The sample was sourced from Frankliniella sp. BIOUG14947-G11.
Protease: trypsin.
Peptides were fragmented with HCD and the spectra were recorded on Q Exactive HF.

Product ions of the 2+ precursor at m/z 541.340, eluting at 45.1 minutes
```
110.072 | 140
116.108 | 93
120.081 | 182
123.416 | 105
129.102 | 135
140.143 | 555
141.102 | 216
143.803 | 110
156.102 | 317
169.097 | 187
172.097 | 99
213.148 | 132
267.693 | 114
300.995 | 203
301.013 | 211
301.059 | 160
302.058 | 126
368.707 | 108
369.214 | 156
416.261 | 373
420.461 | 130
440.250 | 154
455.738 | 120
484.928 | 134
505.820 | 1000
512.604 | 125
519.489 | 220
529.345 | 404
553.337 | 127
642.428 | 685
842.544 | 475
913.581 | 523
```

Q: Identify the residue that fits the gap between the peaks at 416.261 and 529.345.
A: Taking the difference yields 113.084, in agreement with leucine or isoleucine (L/I), residue mass 113.084.

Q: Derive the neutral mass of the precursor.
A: Neutral mass: 1080.665 Da; formula: (m/z − 1.00728) × 2.

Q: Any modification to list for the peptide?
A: Yes, it bears lactylation on K4.

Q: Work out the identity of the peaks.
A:
141.10,a2
169.10,b2
369.21,int PAK(lac)
416.26,y4
440.25,b4
505.82,y9^2
529.35,y5
553.34,b5
642.43,y6
842.54,y7
913.58,y8

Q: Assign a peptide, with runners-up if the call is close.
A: APAK(lac)LIALGR [good]

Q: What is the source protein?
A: Cytochrome b5-related protein (LOC113206229, A0A9C6X104, Frankliniella occidentalis), residues 430 to 439.

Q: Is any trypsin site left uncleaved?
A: No missed sites.

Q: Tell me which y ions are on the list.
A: y4, y5, y6, y7, y8 and y9.